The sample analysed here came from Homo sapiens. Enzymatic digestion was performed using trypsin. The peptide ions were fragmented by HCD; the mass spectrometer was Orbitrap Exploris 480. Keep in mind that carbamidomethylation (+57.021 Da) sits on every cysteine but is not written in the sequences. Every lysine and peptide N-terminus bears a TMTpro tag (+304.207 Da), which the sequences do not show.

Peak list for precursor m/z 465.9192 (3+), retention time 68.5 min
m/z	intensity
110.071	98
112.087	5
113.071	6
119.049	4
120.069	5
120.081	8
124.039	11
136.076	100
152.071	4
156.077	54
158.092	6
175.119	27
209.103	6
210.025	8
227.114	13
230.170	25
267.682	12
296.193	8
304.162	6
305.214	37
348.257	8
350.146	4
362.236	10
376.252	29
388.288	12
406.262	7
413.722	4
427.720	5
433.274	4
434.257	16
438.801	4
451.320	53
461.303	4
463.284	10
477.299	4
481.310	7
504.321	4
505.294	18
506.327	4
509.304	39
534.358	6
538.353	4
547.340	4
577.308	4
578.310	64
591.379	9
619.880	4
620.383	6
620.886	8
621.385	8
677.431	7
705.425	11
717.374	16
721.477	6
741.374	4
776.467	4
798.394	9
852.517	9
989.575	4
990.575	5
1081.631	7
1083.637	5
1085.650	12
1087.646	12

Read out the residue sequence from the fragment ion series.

Precursor at m/z 465.9192 and 3+, hence neutral mass 1394.736 Da.

b ladder (N-terminus first), start = proton (1.007):
b1 376.252: +375.245 = A with the terminal +304.21
b2 463.284: +87.032 = S
b3 578.310: +115.026 = D
b4 741.374: +163.064 = Y
b5 798.394: +57.020 = G
Difference between MH+ less water and the last b ion: 579.34 = a gap that could be K(+304.21) + M(+15.99)

That gives ASDYG{579.34}; these steps do not settle the rest.

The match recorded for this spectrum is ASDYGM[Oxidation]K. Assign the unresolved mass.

Gap 579.34 -> M[Oxidation]K[TMTpro] (579.338)
Calculated mass 1394.736 Da; observed 1394.736 Da.

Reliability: very high
Fragment ions:
* 451.32 = y1+
* 376.25 = b1+
* 463.28 = b2+
* 578.31 = b3+
* 741.37 = b4+
* 798.39 = b5+
* 534.36 = y2-CH4SO+
* 591.38 = y3-CH4SO+
* 348.26 = a1+
* 136.08 = imm. Y
* 305.21 = cleaved tag